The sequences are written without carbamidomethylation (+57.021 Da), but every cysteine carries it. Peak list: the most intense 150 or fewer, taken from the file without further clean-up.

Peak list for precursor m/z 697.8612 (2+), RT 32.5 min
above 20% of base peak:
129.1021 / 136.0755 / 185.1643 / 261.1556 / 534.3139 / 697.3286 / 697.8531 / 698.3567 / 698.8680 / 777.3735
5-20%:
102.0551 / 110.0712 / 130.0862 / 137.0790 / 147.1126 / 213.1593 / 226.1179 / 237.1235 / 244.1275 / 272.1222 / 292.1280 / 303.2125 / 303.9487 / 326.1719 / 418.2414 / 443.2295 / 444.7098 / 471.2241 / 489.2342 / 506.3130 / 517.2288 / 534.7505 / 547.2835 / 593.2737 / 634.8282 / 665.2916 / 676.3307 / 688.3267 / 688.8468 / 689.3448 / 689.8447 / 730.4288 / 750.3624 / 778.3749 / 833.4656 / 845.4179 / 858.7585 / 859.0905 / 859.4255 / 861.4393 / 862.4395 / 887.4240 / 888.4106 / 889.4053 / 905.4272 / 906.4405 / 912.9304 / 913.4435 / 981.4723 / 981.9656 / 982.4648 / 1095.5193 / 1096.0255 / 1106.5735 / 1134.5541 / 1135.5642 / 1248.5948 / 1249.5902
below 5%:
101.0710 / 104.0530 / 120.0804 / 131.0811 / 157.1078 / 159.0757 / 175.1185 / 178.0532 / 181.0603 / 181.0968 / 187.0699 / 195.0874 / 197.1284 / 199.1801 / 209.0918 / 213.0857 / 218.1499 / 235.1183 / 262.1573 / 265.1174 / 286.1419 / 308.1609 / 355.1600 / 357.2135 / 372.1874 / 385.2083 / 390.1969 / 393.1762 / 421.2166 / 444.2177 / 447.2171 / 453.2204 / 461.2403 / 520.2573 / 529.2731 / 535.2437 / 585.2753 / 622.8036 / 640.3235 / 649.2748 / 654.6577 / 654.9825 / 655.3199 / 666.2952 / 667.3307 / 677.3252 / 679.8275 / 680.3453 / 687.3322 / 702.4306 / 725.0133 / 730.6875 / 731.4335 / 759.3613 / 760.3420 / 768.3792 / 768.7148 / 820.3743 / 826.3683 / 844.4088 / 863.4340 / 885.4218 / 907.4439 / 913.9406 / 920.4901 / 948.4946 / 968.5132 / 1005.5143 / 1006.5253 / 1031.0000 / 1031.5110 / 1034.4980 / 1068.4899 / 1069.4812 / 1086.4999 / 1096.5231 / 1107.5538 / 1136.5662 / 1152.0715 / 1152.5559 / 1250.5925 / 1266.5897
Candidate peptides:
#1 RTYIPVMSGENK [99%]
Modifications: none | Calculated mass: 1393.7024 Da | Bond coverage: 6 of 11 | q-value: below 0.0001 | Protein: Titin (Ttn, A2ASS6) | Organism: Mus musculus | Neutral mass: 1393.708 Da | Stretches of unproven order: R1-Y3, I4-V6, M7-S8
Peak assignments:
imm E	102.0551
imm M	104.0530
y1-H2O	129.1021
y1-NH3	130.0862
imm Y	136.0755
imm Y isotope	137.0790
y1	147.1126
y2-NH3	244.1275
y2	261.1556
y2 isotope	262.1573
y3-H2O	372.1874
y3	390.1969
b3	421.2166
y4	447.2171
y5-NH3	517.2288
y6	665.2916
y6 isotope	666.2952
precursor-H2O²⁺	688.8468
precursor-NH3²⁺	689.3448
precursor-NH3²⁺ isotope	689.8447
precursor²⁺	697.8531
precursor²⁺ isotope	698.3567
a6	702.4306
b6	730.4288
b6 isotope	731.4335
b8	948.4946
b9	1005.5143
b9 isotope	1006.5253
b10	1134.5541
b10 isotope	1135.5642
b10 2nd isotope	1136.5662
b11	1248.5948

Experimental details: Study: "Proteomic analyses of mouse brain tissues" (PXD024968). The sample was taken from Mus musculus. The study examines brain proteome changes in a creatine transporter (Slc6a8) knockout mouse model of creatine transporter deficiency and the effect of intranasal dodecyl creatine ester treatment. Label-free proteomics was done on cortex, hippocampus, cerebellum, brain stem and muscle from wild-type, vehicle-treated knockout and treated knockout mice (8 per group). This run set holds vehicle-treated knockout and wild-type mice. The enzyme used for digestion was trypsin. Acquisition details: instrument Q Exactive HF, fragmentation HCD.